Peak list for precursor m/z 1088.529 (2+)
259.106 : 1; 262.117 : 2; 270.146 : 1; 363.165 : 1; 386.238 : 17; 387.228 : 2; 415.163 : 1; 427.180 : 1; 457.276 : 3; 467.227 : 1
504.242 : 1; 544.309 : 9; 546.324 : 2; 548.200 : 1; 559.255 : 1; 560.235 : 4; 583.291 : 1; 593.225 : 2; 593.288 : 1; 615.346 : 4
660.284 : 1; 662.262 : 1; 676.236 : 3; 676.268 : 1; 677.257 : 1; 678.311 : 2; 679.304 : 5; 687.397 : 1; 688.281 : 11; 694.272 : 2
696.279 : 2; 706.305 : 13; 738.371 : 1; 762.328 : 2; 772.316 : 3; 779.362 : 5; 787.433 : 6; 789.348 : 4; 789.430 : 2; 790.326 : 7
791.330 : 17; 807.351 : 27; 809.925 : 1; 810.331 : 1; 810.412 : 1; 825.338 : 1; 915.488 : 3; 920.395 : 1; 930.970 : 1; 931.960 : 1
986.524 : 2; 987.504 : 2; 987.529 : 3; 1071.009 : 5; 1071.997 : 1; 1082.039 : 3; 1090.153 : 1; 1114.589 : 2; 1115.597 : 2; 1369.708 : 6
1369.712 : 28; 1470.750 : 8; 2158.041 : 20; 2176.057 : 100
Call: SDIENFTPSAQAQTAASAPAAK [99%]
Mods: none; Elemental formula: C92H146N26O35; Calculated mass: 2175.0444 Da; Bond coverage: 12 of 21; Species: Flavobacterium johnsoniae; Neutral mass: 2175.043 Da; Order not shown by the fragments: S1-D2, E4-F6, P8-A10, T14-A15, P19-K22
Assigned peaks:
363.165: internal NFT
386.238: y4
427.180: b4-H2O
457.276: y5
504.242: internal IENF
544.309: y6
615.346: y7
678.311: a6
706.305: b6
779.362: a7
787.433: y9
789.348: b7-H2O
790.326: b7-NH3
807.351: b7
915.488: y10
930.970: y19++
986.524: y11
987.504: y20++
1114.589: y12
1115.597: y12 isotope
1369.708: y15
1470.750: y16
2176.057: parent

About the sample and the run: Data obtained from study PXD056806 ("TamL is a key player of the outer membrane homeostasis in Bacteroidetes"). Origin (species): Flavobacterium johnsoniae. Sample conditions: medium: CYE medium. Digest: trypsin. Note that the instrument was timsTOF Pro.